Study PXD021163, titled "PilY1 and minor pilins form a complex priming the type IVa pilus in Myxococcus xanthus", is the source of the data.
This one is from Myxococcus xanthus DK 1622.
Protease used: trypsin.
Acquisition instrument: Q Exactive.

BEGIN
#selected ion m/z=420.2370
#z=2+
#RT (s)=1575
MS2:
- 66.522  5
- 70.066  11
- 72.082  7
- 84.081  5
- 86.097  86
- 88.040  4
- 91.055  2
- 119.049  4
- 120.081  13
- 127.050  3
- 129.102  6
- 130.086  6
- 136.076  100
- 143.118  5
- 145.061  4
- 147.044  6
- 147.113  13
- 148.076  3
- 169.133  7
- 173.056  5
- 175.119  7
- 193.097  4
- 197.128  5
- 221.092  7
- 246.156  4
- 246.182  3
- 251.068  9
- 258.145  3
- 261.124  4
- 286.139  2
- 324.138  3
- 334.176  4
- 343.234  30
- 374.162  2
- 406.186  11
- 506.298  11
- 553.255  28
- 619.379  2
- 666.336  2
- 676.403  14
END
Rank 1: YGIYPVK
Est. probability: 0.99
Precursor error: +0.7 ppm | Share of listed intensity explained: 72% | Cleavages seen: 6 of 6 | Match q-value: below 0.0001 | Observed mass: 838.459 Da
Labelled peaks: imm P = 70.07, imm V = 72.08, imm K-NH3 = 84.08, imm L/I = 86.10, y1-H2O = 129.10, y1-NH3 = 130.09, imm Y = 136.08, y1 = 147.11, int PV-CO = 169.13, a2 = 193.10, int PV = 197.13, b2 = 221.09, y2 = 246.18, int YP = 261.12, b3 = 334.18, y3 = 343.23, y4 = 506.30, y5 = 619.38, y6 = 676.40